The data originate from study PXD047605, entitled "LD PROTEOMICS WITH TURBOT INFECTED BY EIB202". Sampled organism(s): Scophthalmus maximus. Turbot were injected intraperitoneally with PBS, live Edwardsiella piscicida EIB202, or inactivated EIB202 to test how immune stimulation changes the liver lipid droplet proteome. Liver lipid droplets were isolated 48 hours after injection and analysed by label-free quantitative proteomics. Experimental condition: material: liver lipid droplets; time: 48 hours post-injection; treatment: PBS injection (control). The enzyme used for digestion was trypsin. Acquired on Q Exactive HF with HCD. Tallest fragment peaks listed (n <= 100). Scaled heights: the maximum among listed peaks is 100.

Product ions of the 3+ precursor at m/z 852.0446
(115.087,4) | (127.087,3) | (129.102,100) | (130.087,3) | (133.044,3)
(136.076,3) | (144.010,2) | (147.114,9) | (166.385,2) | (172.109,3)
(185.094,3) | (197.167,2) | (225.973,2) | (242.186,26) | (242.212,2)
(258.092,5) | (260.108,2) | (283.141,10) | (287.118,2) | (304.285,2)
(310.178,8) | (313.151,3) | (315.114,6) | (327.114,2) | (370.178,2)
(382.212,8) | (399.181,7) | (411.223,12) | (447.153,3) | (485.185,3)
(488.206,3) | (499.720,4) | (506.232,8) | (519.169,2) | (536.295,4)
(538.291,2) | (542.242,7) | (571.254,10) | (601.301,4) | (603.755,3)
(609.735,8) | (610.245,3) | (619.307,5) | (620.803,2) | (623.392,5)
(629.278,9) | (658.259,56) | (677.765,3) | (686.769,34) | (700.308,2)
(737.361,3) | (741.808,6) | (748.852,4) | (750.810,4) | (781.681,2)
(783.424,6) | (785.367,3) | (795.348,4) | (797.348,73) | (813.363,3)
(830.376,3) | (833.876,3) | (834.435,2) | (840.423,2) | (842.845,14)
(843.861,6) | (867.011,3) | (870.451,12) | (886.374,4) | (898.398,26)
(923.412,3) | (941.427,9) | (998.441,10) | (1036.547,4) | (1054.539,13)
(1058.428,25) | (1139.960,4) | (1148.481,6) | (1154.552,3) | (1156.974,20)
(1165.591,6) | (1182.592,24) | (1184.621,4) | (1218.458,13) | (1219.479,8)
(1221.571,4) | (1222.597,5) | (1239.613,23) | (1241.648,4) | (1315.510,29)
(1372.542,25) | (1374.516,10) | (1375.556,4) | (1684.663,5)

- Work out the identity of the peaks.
  147.114 y1, 310.178 y2, 411.223 y3, 571.254 y4, 700.308 y5, 797.348 y6, 399.181 y6++, 898.398 y7, 1058.428 y8, 1218.458 y9, 609.735 y9++, 1315.510 y10, 658.259 y10++, 1372.542 y11, 686.769 y11++, 750.810 y12++, 1684.663 y14, 842.845 y14++, 1156.974 y20++, 242.186 b2, 623.392 b6, 783.424 b7, 870.451 b8, 1054.539 b10, 1182.592 b11, 1239.613 b12, 748.852 b14++, 129.102 y1-H2O, 130.087 y1-NH3, 677.765 y11-H2O++, 1222.597 b12-NH3, 185.094 internal-SP, 258.092 internal-PC[Carbamidomethyl], 260.108 internal-VC[Carbamidomethyl], 283.141 internal-PGQ, 313.151 internal-PSQ, 315.114 internal-GPC[Carbamidomethyl], 382.212 internal-PGQV, 519.169 internal-PC[Carbamidomethyl]C[Carbamidomethyl]T, 542.242 internal-PGQVC[Carbamidomethyl], 133.044 immonium C(cam), 136.076 immonium Y

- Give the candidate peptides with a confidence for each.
  LKPGQVC[Carbamidomethyl]SPSQGPC[Carbamidomethyl]C[Carbamidomethyl]TPEC[Carbamidomethyl]TYK, probability 99%

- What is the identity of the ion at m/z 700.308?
  Identity of m/z 700.308: y5 - the last 5 residues (ECTYK), charge 1+.

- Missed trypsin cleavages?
  It has none.